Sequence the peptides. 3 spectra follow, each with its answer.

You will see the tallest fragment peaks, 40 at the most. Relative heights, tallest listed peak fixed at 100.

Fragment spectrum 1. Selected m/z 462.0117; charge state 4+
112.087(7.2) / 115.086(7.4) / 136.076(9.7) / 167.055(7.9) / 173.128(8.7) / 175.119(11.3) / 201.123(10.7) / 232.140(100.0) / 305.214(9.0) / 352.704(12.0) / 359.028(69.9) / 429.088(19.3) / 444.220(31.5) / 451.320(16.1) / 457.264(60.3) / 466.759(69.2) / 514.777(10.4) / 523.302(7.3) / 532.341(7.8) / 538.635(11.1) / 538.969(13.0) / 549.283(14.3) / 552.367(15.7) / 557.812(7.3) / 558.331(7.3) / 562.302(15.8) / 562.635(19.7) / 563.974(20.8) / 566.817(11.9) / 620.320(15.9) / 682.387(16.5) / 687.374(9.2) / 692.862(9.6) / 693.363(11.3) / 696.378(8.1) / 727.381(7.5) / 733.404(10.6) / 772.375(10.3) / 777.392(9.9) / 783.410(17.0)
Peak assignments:
y1 +R	175.119
y2 +G	232.140
y4 +PD	444.220
y8^2	457.264
y9^2 +D	514.777
y13^2	692.862
b4^2	352.704
b6^2 +LD	466.759
b7^2 +I	523.302
b8^2 +S	566.817
b12^3	538.635
y6-NH3	696.378
y7-NH3	783.410
b3-NH3	558.331
b4-NH3	687.374
b8-H2O^2	557.812
IS-CO internal	173.128
IS internal	201.123
imm R-NH3	112.087
whole tag	305.214
b12^3 13C	538.969
y13^2 13C	693.363
Possible identities: {"[TMTpro]-RGGELDISLRPDGR": "99%"}
Calculated mass: 1844.0189 Da | From protein: Phenazine biosynthesis-like domain-containing protein 1 (Pbld1, Q9DCG6) | Protein's organism: Mus musculus | Measured neutral mass: 1844.018 Da

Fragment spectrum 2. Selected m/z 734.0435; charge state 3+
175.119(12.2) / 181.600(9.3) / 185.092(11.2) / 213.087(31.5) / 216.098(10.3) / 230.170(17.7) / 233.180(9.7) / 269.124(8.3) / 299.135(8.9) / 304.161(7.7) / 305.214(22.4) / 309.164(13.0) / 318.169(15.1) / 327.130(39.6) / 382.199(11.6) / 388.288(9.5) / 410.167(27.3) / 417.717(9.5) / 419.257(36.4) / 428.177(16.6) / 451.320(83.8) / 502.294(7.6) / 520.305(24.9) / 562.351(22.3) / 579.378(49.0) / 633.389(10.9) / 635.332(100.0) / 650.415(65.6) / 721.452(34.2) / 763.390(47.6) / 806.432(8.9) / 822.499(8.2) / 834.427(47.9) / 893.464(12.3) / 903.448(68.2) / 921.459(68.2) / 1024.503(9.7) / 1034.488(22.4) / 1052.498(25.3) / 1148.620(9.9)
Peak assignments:
y1 +K[TMTpro]	451.320
y2 +Q	579.378
y3 +A	650.415
y4 +A	721.452
y5 +T	822.499
y8 +PDN	1148.620
b1 +[TMTpro]-N	419.257
b2 +T	520.305
b3 +D	635.332
b4 +Q	763.390
b5 +A	834.427
b6 +S	921.459
b7 +M	1052.498
y2-NH3	562.351
y3-NH3	633.389
b2-H2O	502.294
b6-H2O	903.448
b7-H2O	1034.488
a5	806.432
a6	893.464
a7	1024.503
PD-CO internal	185.092
PD internal	213.087
NT internal	216.098
PDN internal	327.130
PDNT internal	428.177
whole tag	305.214
Possible identities: {"[TMTpro]-NTDQASMPDNTAAQK[TMTpro]": "99%"}
Calculated mass: 2199.1087 Da | Measured neutral mass: 2199.109 Da

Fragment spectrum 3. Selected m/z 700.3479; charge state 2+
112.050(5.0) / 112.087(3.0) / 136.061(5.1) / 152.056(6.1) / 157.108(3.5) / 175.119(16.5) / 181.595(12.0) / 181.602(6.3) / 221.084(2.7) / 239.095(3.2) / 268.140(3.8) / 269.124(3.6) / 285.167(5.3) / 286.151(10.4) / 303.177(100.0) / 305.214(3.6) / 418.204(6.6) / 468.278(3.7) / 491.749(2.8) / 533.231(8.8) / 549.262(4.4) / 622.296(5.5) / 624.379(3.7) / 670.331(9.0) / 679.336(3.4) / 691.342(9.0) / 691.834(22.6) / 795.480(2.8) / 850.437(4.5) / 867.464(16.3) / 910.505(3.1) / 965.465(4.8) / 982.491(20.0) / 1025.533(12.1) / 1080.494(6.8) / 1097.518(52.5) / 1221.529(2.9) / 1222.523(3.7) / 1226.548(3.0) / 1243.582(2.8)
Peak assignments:
y1 +R	175.119
y2 +Q	303.177
y3 +D	418.204
y4 +D	533.231
b1 +[TMTpro]-Y	468.278
b2 +R	624.379
b4 +QD	867.464
b5 +D	982.491
b5^2	491.749
b6 +D	1097.518
b6^2	549.262
y1-H2O	157.108
y2-H2O	285.167
y2-NH3	286.151
b4-NH3	850.437
b5-NH3	965.465
b6-NH3	1080.494
prec-H2O^2	691.342
prec-NH3^2	691.834
imm R-NH3	112.087
whole tag	305.214
Possible identities: {"[TMTpro]-YRQDDDQR": "99%"}
Calculated mass: 1398.6812 Da | From protein: Staphylococcal nuclease domain-containing protein 1 (Snd1, Q78PY7) | Protein's organism: Mus musculus | Measured neutral mass: 1398.681 Da

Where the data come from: Material from Mus musculus was analysed. A TMTpro 16-plex reference sample built from liver proteomes of eight genetically divergent mouse strains serves as a standard to measure reporter-ion interference, using peptides carrying strain-specific missense variants. The same mixed standard was injected in triplicate with three acquisition methods (high-resolution MS2, SPS-MS3, real-time-search MS3), each with and without FAIMS ion mobility. Sample conditions: material: liver; mixed channels: liver from 8 mouse strains (129S1/SvImJ, A/J, C57BL/6J, CAST/EiJ, NOD/ShiLtJ, NZO/HlLtJ, PWK/PhJ, WSB/EiJ). Proteolysis was carried out with trypsin. Instrument = Orbitrap Eclipse; fragmentation = HCD.